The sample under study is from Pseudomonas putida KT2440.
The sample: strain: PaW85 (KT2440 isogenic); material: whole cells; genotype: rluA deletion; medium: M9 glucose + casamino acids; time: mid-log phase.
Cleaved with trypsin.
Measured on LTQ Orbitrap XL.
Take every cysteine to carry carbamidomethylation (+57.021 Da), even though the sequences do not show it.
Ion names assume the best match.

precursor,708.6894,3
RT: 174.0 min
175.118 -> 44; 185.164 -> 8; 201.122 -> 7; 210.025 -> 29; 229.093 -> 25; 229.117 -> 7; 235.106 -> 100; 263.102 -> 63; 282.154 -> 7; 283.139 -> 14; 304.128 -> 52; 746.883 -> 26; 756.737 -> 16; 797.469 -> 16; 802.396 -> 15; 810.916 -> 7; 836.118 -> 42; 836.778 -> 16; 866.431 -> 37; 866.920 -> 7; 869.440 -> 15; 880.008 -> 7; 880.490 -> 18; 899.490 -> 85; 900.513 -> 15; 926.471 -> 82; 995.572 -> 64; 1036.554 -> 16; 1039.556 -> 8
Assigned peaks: y1 at 175.118, int TV at 201.122, a2 at 235.106, b2 at 263.102, y13++ at 746.883, y14-NH3++ at 802.396, y14++ at 810.916, y8 at 899.490, y9 at 1036.554
Candidates, best first:
1. DFIQQWQAAHPADQITVR, probability 0.45
2. DFLQQWQAAHPADQITVR, probability 0.45